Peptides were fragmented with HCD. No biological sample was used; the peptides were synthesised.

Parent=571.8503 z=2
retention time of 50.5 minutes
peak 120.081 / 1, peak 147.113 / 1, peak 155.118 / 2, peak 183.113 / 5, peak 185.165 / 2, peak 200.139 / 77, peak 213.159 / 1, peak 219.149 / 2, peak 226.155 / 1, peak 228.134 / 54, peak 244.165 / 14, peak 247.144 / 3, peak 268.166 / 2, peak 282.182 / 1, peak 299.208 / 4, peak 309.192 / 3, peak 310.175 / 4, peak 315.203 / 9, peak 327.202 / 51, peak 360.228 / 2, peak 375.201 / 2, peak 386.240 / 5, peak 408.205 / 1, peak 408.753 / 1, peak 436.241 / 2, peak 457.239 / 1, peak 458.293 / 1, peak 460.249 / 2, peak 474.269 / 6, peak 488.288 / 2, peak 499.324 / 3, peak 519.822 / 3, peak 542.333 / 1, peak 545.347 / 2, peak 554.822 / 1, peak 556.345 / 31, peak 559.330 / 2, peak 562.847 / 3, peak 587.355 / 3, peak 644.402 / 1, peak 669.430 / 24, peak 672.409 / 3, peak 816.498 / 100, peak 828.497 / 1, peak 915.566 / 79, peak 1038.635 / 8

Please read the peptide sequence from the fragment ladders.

The precursor has m/z 571.8503 and charge 2+, which gives a neutral mass of 1141.686 Da.

The y series goes from the C-terminus, and its starting value is water plus a proton (19.018):
y1 147.113: +128.095 = K
y2 244.165: +97.052 = P
y3 315.203: +71.038 = A
y4 386.240: +71.037 = A
y5 499.324: +113.084 = L/I
y6 556.345: +57.021 = G
y7 669.430: +113.085 = L/I
y8 816.498: +147.068 = F
y9 915.566: +99.068 = V
Subtracting the last y ion from MH+: 227.13 = a gap that fits A + R, or L/I + N, or Q + V (order open)

b ions, from the N-terminus, starting at a proton (1.007):
b2 228.134: +227.127 = a gap that fits A + R, or L/I + N, or Q + V (order open)
b3 327.202: +99.068 = V
b4 474.269: +147.067 = F
b5 587.355: +113.086 = L/I
b? 828.497: +241.142 = a gap that fits L/I + Q (order open)
What is left from the last b ion to MH+ less water: 296.19 = a gap that this step does not resolve

These steps get as far as (227.127 Da)VFLGLAAPK, leaving the gaps open. Read L as L or I.

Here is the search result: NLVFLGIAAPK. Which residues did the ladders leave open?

The gap of 227.127 is NL, calculated 227.127.
Peptide mass: 1141.686 Da (calculated).

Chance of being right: 0.99
Assignments:
120.081,imm F
147.113,y1
185.165,int(LV-CO)
200.139,a2
213.159,int(LV)
219.149,int(VF-CO)
226.155,y2-H2O
228.134,b2
244.165,y2
247.144,int(VF)
299.208,a3
309.192,b3-H2O
310.175,b3-NH3
315.203,y3
327.202,b3
360.228,int(LVF)
386.240,y4
408.753,y8^2
474.269,b4
499.324,y5
556.345,y6
562.847,parent-H2O^2
587.355,b5
669.430,y7
816.498,y8
828.497,b8
915.566,y9